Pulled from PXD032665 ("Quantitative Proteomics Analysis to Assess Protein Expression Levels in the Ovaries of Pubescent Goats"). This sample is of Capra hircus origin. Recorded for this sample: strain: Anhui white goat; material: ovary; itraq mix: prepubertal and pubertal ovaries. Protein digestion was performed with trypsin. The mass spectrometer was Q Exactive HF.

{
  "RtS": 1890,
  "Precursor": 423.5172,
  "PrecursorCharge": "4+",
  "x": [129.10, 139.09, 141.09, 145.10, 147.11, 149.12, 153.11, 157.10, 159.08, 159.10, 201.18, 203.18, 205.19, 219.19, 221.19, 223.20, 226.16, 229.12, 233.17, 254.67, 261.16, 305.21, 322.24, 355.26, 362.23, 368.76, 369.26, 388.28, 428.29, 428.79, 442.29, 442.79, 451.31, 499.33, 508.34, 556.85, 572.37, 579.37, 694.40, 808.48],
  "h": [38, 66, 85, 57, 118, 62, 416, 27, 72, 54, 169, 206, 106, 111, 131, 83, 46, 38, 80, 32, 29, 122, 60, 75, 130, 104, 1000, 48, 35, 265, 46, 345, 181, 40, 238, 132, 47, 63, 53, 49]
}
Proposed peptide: [+304.2054]-K[+304.2054]FLDAGK[+304.2054]
Confidence: 99%
Close rivals: none
Modified residues: an iTRAQ 8-plex tag on the N-terminus, an iTRAQ 8-plex tag on K1 and an iTRAQ 8-plex tag on K7
Molecular formula: C57[13C]21H131N18[15N]3O19
Theoretical neutral mass: 1690.0546 Da
Error: -8.8 ppm
Share of listed intensity explained: 45%
Bonds covered: 6 of 6
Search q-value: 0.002
Measured neutral mass: 1690.040 Da
Residues whose order the peaks leave open: none
Annotation: 226.16 (y1²⁺); 254.67 (y2²⁺); 305.21 (whole tag); 369.26 (b1²⁺); 442.79 (b2²⁺); 451.31 (y1); 499.33 (b3²⁺); 508.34 (y2); 556.85 (b4²⁺); 579.37 (y3); 694.40 (y4)